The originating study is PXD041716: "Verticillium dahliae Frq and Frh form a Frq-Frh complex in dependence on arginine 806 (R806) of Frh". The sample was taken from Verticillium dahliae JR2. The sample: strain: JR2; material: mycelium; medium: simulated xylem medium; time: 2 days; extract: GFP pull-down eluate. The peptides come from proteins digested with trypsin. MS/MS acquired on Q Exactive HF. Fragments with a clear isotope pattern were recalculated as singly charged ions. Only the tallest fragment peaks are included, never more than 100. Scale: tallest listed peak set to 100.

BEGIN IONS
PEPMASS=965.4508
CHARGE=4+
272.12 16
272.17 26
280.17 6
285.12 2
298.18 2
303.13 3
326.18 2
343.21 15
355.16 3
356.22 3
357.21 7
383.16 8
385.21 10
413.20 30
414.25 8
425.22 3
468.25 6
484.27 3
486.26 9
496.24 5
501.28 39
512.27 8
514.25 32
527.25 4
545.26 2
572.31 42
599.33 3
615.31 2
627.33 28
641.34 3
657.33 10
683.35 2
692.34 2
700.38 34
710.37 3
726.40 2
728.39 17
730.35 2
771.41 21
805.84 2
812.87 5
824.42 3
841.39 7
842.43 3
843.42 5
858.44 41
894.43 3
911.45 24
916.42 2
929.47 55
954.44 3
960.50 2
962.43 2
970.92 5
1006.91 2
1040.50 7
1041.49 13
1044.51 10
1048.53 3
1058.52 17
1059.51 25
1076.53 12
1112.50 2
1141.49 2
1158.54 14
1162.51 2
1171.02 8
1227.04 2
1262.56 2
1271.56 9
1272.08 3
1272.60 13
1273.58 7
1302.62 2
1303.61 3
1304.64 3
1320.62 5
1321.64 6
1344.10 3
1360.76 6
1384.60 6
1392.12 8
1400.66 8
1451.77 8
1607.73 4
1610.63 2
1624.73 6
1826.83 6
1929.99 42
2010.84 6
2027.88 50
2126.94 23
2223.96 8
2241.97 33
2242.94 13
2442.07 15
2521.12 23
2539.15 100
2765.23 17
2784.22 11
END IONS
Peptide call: N[Deamidated]GVLEITNSFPFPTVDVSNSDSHQNNDASAQASAAPR
Match confidence: 0.95
PTMs: deamidation on N1
Chemical formula: C162H248N48O62
Share of listed intensity explained: 81%
Cleavages seen: 29 of 36
Organism: Verticillium dahliae
Neutral mass: 3857.774 Da
Identified fragments:
  272.17 y2
  343.21 y3
  414.25 y4
  501.28 y5
  572.31 y6
  700.38 y7
  771.41 y8
  858.44 y9
  1044.51 y11
  1158.54 y12
  1272.60 y13
  1400.66 y14
  1624.73 y16
  812.87 y16++
  1826.83 y18
  970.92 y19++
  2027.88 y20
  2126.94 y21
  2241.97 y22
  1171.02 y23++
  2442.07 y24
  2539.15 y25
  1392.12 y27++
  272.12 b3
  385.21 b4
  514.25 b5
  627.33 b6
  728.39 b7
  842.43 b8
  929.47 b9
  1076.53 b10
  1320.62 b12
  326.18 y3-NH3
  683.35 y7-NH3
  1607.73 y16-NH3
  962.43 y19-NH3++
  2010.84 y20-NH3
  2223.96 y22-H2O
  1112.50 y22-H2O++
  1162.51 y23-NH3++
  2521.12 y25-H2O
  2765.23 y27-H2O
  496.24 b5-H2O
  710.37 b7-H2O
  824.42 b8-H2O
  911.45 b9-H2O
  1058.52 b10-H2O
  1059.51 b10-NH3
  1302.62 b12-H2O
  1303.61 b12-NH3
  357.21 a4
  486.26 a5
  1048.53 a10
  280.17 internal-PTV-H2O
  285.12 internal-TNS-H2O
  298.18 internal-PTV
  303.13 internal-TNS
  356.22 internal-LEI
  413.20 internal-PTVD
  512.27 internal-PTVDV
  657.33 internal-PFPTVD